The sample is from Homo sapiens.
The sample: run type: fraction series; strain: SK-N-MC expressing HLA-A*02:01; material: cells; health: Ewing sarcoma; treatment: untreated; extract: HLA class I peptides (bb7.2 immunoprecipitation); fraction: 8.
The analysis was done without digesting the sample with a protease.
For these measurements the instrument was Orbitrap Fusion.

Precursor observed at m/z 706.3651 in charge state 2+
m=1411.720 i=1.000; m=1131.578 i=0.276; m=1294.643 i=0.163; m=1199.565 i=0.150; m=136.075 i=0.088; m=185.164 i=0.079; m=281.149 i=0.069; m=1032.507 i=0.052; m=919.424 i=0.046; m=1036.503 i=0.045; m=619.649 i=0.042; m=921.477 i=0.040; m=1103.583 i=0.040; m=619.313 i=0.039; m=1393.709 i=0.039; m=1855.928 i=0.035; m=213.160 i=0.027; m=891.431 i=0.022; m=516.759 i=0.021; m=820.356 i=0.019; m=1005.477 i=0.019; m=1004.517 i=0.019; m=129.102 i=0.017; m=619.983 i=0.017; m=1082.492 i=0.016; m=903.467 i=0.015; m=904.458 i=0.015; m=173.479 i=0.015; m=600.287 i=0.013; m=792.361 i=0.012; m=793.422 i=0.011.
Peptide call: LVYDQQREVYV (prob. 99%)
Formula: C64H98N16O20; Calculated monoisotopic mass: 1410.7143 Da; Precursor mass error: +0.9 ppm; Intensity explained: 88%; Source protein: Centrosomal protein of 55 kDa (CEP55, Q53EZ4); Location: 185-195; Order taken from the database: L1-V2, Q6-R7
Annotation:
precursor 1411.72
b9 1131.58
b10 1294.64
y9 1199.57
imm(Y) 136.08
a2 185.16
y2 281.15
b8 1032.51
y8 1036.50
y7 921.48
a9 1103.58
b5 619.31
b2 213.16
b8^2 516.76
a8 1004.52
b7 903.47
y7-17 904.46
y9^2 600.29
y6 793.42